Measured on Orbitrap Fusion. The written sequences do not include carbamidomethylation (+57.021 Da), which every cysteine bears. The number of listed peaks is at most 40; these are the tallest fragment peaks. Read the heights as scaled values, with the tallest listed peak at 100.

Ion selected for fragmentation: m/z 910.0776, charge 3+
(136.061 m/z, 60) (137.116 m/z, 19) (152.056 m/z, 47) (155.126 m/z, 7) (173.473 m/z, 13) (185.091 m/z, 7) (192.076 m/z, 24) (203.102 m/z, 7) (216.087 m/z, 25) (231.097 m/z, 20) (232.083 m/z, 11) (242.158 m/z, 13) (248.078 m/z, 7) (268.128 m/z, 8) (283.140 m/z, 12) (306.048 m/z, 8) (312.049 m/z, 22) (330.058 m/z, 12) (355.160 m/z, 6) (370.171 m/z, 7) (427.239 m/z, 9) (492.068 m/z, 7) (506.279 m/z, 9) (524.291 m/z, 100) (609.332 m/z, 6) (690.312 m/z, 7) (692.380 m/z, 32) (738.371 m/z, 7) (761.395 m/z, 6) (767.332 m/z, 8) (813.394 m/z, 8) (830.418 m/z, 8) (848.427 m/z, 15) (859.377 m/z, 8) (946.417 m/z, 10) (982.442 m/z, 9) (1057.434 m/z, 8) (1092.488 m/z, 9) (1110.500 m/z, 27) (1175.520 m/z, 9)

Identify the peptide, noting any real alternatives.
TEIK(+8.01)EEEDQPSTSATQSS(+79.97)PAPGQSK(+8.01), 98%

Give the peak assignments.
ion	m/z
y5	524.291
y7	692.380
b9	1110.500
b2	231.097
y1-H2O	137.116
y9-H3PO4	848.427
y2	242.158
internal PGQ	283.140
y9	946.417
b8	982.442
y4	427.239
y11	1175.520
b9-H2O	1092.488
y5-H2O	506.279
y8	859.377
y10-NH3	1057.434
a2	203.102
y1	155.126
internal PGQS	370.171
b6	738.371
internal PS	185.091
b5	609.332
y8-H3PO4	761.395

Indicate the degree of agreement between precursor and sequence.
The theoretical m/z is 910.0771, which gives an error of +0.5 ppm.

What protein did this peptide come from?
Histone acetyltransferase p300 (EP300, Q09472), residues 1021 to 1045.

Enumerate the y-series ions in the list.
y1, y2, y4, y5, y7, y8, y9 and y11.